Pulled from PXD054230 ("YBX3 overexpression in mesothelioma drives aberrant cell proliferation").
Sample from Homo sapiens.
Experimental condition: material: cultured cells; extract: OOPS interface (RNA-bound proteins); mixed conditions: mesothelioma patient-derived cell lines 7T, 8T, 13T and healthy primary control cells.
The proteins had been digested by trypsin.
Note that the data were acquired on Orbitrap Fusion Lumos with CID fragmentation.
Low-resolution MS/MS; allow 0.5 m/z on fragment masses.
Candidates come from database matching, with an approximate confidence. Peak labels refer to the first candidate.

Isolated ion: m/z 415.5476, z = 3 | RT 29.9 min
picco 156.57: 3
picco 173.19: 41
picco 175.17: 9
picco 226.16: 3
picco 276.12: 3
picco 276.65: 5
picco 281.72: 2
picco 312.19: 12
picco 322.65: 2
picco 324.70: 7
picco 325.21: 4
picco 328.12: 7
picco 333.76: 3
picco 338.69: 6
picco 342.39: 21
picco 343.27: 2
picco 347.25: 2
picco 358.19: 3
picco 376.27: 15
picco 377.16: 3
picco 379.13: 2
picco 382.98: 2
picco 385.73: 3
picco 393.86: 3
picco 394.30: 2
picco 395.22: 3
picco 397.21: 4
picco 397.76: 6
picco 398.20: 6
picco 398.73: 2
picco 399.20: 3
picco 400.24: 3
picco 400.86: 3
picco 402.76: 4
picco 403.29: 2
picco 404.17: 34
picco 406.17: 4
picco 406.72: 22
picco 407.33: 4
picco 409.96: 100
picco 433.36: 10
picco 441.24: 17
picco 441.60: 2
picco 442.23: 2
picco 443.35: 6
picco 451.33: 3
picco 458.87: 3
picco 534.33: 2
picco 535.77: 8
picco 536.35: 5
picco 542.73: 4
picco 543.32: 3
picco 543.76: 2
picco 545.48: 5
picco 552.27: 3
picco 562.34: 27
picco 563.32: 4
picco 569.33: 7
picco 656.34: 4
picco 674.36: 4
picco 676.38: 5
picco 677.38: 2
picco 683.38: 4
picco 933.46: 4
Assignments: 175.17 [y1], 312.19 [y2], 338.69 [b4++], 342.39 [y5++], 376.27 [b1], 377.16 [b1 isotope], 402.76 [b5++], 406.72 [y6++], 409.96 [p-H2O+++], 433.36 [b2], 441.24 [y3], 534.33 [a3], 535.77 [b7++], 562.34 [b3], 563.32 [b3 isotope], 569.33 [y4], 676.38 [b4], 677.38 [b4 isotope], 683.38 [y5], 933.46 [b6]
Candidates:
  (+304.21)-AGENQEHR: 99%
Molecular formula: C44[13C]7H82N16[15N]2O18; Calculated monoisotopic mass: 1243.6230 Da; Mass error: -1.6 ppm; Bond coverage: 7 of 7; Protein's organism: Homo sapiens